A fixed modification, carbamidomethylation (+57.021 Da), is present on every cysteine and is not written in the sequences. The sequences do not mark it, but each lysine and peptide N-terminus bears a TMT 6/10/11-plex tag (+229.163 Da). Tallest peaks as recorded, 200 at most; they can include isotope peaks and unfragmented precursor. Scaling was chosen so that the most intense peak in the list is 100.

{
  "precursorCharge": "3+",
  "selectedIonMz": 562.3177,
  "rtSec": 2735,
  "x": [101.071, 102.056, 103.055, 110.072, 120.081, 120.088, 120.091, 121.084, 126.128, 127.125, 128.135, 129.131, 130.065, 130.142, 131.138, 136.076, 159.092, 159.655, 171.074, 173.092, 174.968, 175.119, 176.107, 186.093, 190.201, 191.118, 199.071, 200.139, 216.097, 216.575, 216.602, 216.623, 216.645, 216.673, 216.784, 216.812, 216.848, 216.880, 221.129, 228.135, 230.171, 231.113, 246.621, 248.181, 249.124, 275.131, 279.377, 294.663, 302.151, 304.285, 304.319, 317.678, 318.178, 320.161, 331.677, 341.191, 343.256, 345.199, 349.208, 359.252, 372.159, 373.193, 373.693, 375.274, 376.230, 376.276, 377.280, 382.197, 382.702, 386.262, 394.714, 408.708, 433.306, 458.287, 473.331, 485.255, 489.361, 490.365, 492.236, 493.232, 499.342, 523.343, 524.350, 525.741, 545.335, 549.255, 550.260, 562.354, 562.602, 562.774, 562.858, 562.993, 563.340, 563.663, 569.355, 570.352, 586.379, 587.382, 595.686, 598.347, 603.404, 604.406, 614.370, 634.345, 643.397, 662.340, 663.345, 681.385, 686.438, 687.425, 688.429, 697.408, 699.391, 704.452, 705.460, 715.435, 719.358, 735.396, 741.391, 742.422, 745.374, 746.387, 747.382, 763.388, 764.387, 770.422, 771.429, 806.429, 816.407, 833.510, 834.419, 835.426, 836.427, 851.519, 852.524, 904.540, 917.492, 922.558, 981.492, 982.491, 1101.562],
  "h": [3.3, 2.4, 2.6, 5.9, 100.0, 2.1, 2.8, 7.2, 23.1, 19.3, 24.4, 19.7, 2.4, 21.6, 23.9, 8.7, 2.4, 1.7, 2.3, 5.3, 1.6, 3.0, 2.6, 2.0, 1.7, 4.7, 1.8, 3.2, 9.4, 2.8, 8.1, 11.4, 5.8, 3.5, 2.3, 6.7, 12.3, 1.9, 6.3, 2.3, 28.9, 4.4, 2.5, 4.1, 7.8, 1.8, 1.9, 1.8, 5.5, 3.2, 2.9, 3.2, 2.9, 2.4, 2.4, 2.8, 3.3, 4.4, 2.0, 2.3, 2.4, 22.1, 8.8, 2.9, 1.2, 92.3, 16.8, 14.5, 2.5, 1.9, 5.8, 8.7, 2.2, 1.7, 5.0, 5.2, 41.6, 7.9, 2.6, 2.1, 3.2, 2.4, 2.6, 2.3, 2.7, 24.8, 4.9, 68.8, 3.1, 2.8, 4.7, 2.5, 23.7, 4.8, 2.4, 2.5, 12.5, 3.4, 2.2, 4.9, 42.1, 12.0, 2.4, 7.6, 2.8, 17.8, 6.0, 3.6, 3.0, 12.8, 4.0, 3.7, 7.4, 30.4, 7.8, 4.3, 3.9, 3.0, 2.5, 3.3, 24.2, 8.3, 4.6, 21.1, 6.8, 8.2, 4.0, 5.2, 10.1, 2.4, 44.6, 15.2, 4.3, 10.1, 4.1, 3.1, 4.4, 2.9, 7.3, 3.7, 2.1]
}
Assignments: 120.08 -> imm(F) | 376.28 -> y1 | 834.42 -> b6 | 603.40 -> y3 | 489.36 -> y2 | 704.45 -> y4 | 230.17 -> intact tag | 549.26 -> b3 | 128.14 -> tag reporter | 745.37 -> b5-H2O | 131.14 -> tag reporter | 126.13 -> tag reporter | 130.14 -> tag reporter | 763.39 -> b5 | 129.13 -> tag reporter | 127.13 -> tag reporter | 662.34 -> b4 | 377.28 -> y1 isotope | 835.43 -> b6 isotope | 687.43 -> y4-NH3 | 586.38 -> y3-NH3 | 604.41 -> y3 isotope | 851.52 -> y5 | 816.41 -> b6-H2O | 216.10 -> internal TN | 770.42 -> b6-CH4SO | 490.37 -> y2 isotope | 705.46 -> y4 isotope | 249.12 -> internal FT | 634.35 -> a4 | 699.39 -> b5-CH4SO | 981.49 -> b7 | 121.08 -> imm(F) isotope | 764.39 -> b5 isotope | 221.13 -> internal FT-CO | 663.35 -> b4 isotope | 302.15 -> internal TAF-H2O | 173.09 -> internal TA | 485.26 -> b3-CH4SO | 806.43 -> a6 | 550.26 -> b3 isotope | 917.49 -> b7-CH4SO | 231.11 -> internal FT-H2O | 345.20 -> b1 | 836.43 -> b6 2nd isotope | 852.52 -> y5 isotope | 771.43 -> b6-CH4SO isotope | 688.43 -> y4-NH3 isotope | 982.49 -> b7 isotope | 587.38 -> y3-NH3 isotope | 200.14 -> internal NL-CO | 904.54 -> y6-H2O | 686.44 -> y4-H2O | 735.40 -> a5 | 922.56 -> y6 | 492.24 -> b2 | 320.16 -> internal TAF | 833.51 -> y5-H2O | 359.25 -> y1-NH3 | 228.14 -> internal NL
Best match: DM(+15.99)GLTAFTNLK (99%)
PTMs: oxidation on M2; Theoretical neutral mass: 1683.9271 Da; Mass error: +2.4 ppm; Neutral mass: 1683.931 Da

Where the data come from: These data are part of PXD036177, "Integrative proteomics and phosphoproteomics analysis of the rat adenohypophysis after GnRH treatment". The sample is from Rattus norvegicus. Recorded for this sample: material: adenohypophysis; multiplexed conditions: negative control and GnRH (gonadorelin) treated. Proteins were proteolysed with trypsin. These are HCD spectra acquired on Q Exactive HF.